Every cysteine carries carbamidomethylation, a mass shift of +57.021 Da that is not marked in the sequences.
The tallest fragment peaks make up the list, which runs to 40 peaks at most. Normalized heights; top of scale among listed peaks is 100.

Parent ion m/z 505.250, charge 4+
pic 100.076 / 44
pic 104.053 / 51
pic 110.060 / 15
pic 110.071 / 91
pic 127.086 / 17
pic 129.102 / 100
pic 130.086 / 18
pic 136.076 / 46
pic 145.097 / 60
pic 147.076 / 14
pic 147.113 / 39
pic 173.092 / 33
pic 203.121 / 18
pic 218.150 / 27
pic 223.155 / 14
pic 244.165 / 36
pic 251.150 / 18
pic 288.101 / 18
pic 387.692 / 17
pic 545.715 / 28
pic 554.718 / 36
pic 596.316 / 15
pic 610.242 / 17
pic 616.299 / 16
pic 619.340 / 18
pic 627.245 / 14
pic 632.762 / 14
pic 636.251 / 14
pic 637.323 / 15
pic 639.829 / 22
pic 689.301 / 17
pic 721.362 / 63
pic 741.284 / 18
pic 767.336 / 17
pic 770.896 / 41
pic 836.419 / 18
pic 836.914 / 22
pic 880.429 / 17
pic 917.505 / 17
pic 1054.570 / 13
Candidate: ATSSMVYSHHAQVSNSIAK
Confidence in the match: very strong
Calculated mass: 2016.9687 Da
Neutral mass: 2016.971 Da
Annotated peaks: {"104.053": "immonium M", "110.071": "immonium H", "129.102": "y1-18", "130.086": "y1-17", "136.076": "immonium Y", "145.097": "a2", "147.113": "y1", "173.092": "b2", "218.150": "y2", "596.316": "y11(2+)", "619.340": "y6", "639.829": "y12(2+)", "721.362": "y13(2+)", "770.896": "y14(2+)", "836.419": "y15(2+)", "836.914": "y15(2+) isotope", "917.505": "y9", "1054.570": "y10"}

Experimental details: Proteins were proteolysed with trypsin. Tandem mass spectra were obtained on Orbitrap Exploris 480 by means of HCD fragmentation.